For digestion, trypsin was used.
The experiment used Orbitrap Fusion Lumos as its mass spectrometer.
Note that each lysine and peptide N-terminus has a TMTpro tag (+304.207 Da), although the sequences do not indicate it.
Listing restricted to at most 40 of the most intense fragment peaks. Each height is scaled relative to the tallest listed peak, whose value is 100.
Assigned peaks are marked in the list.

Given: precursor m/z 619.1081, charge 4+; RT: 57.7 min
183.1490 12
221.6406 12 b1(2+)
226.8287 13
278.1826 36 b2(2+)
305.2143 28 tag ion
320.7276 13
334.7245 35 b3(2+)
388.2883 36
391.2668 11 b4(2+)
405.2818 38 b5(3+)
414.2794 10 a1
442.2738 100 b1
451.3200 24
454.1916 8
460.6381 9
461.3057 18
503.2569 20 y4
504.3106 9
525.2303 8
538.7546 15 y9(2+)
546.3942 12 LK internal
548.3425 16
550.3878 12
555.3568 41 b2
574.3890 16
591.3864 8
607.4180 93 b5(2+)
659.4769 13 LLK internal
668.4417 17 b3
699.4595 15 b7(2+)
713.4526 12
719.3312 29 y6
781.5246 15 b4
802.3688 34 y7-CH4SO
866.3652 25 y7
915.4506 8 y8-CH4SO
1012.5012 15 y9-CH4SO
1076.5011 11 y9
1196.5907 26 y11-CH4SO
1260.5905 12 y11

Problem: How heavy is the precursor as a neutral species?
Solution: 2472.403 Da, i.e. (m/z − 1.00728) × 4.

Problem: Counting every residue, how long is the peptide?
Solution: The peptide is 16 residues long.

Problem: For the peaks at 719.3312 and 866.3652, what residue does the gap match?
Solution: Delta = 147.0340; match: methionine (M) with oxidation (residue mass 147.0354).

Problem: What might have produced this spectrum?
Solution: HILLKPSPIM[Oxidation]TDEQAR
Confidence in the match: confident, 99%
Runners-up: nothing close

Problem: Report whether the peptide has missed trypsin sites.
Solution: Count: 0.

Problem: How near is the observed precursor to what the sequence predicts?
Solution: That is an error of +0.5 ppm, since the calculated m/z is 619.1078.